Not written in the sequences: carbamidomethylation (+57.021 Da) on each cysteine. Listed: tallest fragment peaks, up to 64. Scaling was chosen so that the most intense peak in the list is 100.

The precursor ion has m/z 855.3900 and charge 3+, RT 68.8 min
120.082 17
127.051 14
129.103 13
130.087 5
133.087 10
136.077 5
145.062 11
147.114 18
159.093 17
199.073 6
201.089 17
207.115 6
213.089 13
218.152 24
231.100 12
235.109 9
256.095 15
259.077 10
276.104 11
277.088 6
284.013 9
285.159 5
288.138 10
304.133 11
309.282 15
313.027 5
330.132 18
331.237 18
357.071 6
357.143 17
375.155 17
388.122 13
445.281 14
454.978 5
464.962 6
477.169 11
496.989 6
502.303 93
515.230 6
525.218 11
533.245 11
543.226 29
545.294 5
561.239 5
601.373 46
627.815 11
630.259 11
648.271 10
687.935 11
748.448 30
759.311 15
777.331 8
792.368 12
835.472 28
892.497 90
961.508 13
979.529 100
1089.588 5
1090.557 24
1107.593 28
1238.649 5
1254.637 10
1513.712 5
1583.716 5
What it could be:
1. GSETWSFSVAEEM(ox)QSGSFVGNLAK (confidence 90%)
Calculated mass: 2563.1537 Da
Mass error: -2.1 ppm
Bond coverage: 16 of 23
Protein: Protocadherin beta-11 (PCDHB11, Q9Y5F2)
Position in protein: 27-50
Species: Homo sapiens
Neutral mass: 2563.148 Da
Stretches of unproven order: G1-S2, E3-T4, F7-E12
What each peak is: 147.114 y1, 218.152 y2, 331.237 y3, 445.281 y4, 502.303 y5, 601.373 y6, 748.448 y7, 835.472 y8, 892.497 y9, 979.529 y10, 1107.593 y11, 1254.637 y12, 627.815 y12²⁺, 145.062 b2, 375.155 b4, 561.239 b5, 648.271 b6, 129.103 y1-H2O, 130.087 y1-NH3, 961.508 y10-H2O, 1089.588 y11-H2O, 1090.557 y11-NH3, 545.294 y11-H2O²⁺, 127.051 b2-H2O, 256.095 b3-H2O, 357.143 b4-H2O, 543.226 b5-H2O, 630.259 b6-H2O, 777.331 b7-H2O, 533.245 a5, 201.089 internal AE, 207.115 internal SF-CO, 213.089 internal ET-H2O, 231.100 internal ET, 235.109 internal SF, 259.077 internal EM(ox)-H2O, 276.104 internal M(ox)Q, 277.088 internal EM(ox), 285.159 internal GNL, 288.138 internal TW, 330.132 internal AEE, 477.169 internal AEEM(ox), 120.082 F immonium, 159.093 W immonium

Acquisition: The biological material was derived from Homo sapiens. Peptides were fragmented with HCD.